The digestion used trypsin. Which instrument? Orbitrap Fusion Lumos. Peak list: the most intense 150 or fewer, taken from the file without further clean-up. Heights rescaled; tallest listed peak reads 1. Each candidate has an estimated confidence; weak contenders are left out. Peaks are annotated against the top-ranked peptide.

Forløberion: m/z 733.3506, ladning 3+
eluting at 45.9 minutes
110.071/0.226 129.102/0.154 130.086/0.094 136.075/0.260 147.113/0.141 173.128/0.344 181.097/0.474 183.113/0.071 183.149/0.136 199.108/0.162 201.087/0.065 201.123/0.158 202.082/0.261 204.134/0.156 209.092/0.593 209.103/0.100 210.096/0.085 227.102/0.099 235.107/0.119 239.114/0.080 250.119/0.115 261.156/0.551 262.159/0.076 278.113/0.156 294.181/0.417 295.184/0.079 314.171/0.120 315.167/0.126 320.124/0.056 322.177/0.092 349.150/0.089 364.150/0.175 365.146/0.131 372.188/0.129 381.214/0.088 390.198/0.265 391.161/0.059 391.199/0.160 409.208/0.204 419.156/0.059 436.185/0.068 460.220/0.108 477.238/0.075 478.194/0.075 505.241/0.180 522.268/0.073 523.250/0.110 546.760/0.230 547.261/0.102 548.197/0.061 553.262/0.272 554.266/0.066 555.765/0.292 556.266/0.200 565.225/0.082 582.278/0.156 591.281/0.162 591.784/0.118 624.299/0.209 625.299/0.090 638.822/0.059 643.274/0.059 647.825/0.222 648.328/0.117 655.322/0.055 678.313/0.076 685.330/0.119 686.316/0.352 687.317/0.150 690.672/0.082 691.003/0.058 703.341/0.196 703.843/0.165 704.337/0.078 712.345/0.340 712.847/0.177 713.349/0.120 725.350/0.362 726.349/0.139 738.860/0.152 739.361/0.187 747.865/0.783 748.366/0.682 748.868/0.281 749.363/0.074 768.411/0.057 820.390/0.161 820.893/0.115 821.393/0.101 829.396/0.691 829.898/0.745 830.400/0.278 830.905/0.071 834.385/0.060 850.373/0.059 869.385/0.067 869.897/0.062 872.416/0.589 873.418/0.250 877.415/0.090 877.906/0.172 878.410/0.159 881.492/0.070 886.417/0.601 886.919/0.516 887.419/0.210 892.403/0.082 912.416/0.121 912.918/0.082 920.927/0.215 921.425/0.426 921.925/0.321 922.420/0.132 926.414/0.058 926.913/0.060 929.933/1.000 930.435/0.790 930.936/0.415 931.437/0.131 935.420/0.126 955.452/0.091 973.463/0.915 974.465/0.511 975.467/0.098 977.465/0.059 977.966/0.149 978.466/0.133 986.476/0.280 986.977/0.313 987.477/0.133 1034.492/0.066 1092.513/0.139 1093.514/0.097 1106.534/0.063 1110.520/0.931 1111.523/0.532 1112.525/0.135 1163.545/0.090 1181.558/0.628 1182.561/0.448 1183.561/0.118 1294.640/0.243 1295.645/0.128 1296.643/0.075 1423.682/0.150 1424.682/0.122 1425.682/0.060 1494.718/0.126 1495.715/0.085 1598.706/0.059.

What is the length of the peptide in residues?
A total of 20 residues.

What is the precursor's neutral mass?
Taking the proton mass 1.00728 off the m/z and then multiplying by 3 gives 2197.030 Da.

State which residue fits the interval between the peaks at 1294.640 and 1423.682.
It works out to 129.042, which fits glutamate (E) (residue mass 129.043).

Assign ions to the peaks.
y1+ +K 147.113, y2+ +G 204.134, y3+ +G 261.156, y4+ +E 390.198, y5+ +Y 553.262, y6+ +A 624.299, y7+ +T 725.350, y8+ +F 872.416, y9+ +T 973.463, y10+ +H 1110.520, y10++ 555.765, y11+ +A 1181.558, y11++ 591.281, y12+ +L 1294.640, y12++ 647.825, y13+ +E 1423.682, y13++ 712.345, y14+ +A 1494.718, y14++ 747.865, y15++ +Y 829.396, y16++ +N 886.417, y17++ +S 929.933, y18++ +L 986.476, b2+ +EP 227.102, y1-H2O+ 129.102, y1-NH3+ 130.086, y4-H2O+ 372.188, y9-H2O+ 955.452, y10-H2O+ 1092.513, y10-H2O++ 546.760, y11-H2O+ 1163.545, y11-H2O++ 582.278, y12-H2O++ 638.822, y13-H2O++ 703.341, y14-H2O++ 738.860, y15-H2O++ 820.390, y16-H2O++ 877.415, y16-NH3++ 877.906, y17-H2O++ 920.927, y17-NH3++ 921.425, y18-H2O++ 977.465, y18-NH3++ 977.966, b2-H2O+ 209.092, b3-H2O+ 322.177, b4-H2O+ 409.208, b5-H2O+ 523.250, b6-H2O+ 686.316, a2+ 199.108, int. LS-CO 173.128, int. LS-H2O 183.113, int. AE 201.087, int. LS 201.123, int. SN 202.082, int. AH 209.103, int. YA 235.107, int. HT 239.114, int. NY-CO 250.119, int. NY 278.113, int. AEL 314.171, int. LSN 315.167, int. NYA 349.150, int. YAE 364.150, int. SNY 365.146, int. SNYA 436.185, int. NYAE 478.194, immonium H 110.071, immonium Y 136.075, b2-H2O+ isotope 210.096, y3+ isotope 262.159, y10-H2O++ isotope 547.261, y5+ isotope 554.266, y10++ isotope 556.266, y11++ isotope 591.784, y6+ isotope 625.299, y12++ isotope 648.328, b6-H2O+ isotope 687.317, y13-H2O++ isotope 703.843, y13++ isotope 712.847, y13++ 2nd isotope 713.349, y7+ isotope 726.349, y14-H2O++ isotope 739.361, y14++ isotope 748.366, y14++ 2nd isotope 748.868, y14++ 3rd isotope 749.363, y15-H2O++ isotope 820.893, y15-H2O++ 2nd isotope 821.393, y15++ isotope 829.898, y15++ 2nd isotope 830.400, y15++ 3rd isotope 830.905, y8+ isotope 873.418, y16-NH3++ isotope 878.410, y16++ isotope 886.919, y16++ 2nd isotope 887.419, y17-NH3++ isotope 921.925, y17-NH3++ 2nd isotope 922.420, y17++ isotope 930.435, y17++ 2nd isotope 930.936, y17++ 3rd isotope 931.437, y9+ isotope 974.465, y9+ 2nd isotope 975.467, y18-NH3++ isotope 978.466, y18++ isotope 986.977, y18++ 2nd isotope 987.477, y10-H2O+ isotope 1093.514, y10+ isotope 1111.523, y10+ 2nd isotope 1112.525, y11+ isotope 1182.561, y11+ 2nd isotope 1183.561, y12+ isotope 1295.645, y12+ 2nd isotope 1296.643, y13+ isotope 1424.682, y13+ 2nd isotope 1425.682, y14+ isotope 1495.715

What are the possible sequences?
#1 EPLSNYAELAHTFTAYEGGK | confident, 99%